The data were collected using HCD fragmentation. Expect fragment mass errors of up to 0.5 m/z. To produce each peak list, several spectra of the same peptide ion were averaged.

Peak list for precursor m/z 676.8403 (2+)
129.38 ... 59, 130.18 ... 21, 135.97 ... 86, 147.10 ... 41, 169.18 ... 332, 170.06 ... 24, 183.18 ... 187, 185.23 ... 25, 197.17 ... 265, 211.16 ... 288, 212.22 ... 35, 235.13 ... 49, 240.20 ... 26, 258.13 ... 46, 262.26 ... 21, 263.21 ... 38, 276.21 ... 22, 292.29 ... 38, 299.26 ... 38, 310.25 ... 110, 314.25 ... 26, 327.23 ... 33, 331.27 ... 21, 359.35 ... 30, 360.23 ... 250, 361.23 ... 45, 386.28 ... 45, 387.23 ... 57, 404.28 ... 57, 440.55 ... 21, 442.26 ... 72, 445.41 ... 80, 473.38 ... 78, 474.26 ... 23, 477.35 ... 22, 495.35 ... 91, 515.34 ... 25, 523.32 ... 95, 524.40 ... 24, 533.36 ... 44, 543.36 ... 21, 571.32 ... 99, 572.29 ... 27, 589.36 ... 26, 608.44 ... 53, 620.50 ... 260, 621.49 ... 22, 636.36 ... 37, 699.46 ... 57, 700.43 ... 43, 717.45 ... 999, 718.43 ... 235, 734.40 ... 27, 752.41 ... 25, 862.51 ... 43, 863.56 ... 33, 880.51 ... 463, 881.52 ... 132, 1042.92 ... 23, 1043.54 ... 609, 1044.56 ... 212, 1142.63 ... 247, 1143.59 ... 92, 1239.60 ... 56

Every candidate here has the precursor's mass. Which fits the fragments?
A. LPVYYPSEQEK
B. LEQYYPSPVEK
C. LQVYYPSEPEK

Answer: A

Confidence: 0.99
Assignments:
m/z 135.97: imm(Y)
m/z 147.10: y1+
m/z 183.18: a2+
m/z 211.16: b2+
m/z 258.13: y2-H2O+
m/z 276.21: y2+
m/z 292.29: b3-H2O+
m/z 310.25: b3+
m/z 359.35: y6++
m/z 386.28: y3-H2O+
m/z 387.23: y3-NH3+
m/z 404.28: y3+
m/z 445.41: a4+
m/z 473.38: b4+
m/z 474.26: b4+ isotope
m/z 515.34: y4-H2O+
m/z 533.36: y4+
m/z 608.44: a5+
m/z 620.50: y5+ or y10++
m/z 636.36: b5+
m/z 699.46: y6-H2O+
m/z 717.45: y6+
m/z 718.43: y6+ isotope
m/z 862.51: y7-H2O+
m/z 880.51: y7+
m/z 881.52: y7+ isotope
m/z 1043.54: y8+
m/z 1044.56: y8+ isotope
m/z 1142.63: y9+
m/z 1143.59: y9+ isotope
m/z 1239.60: y10+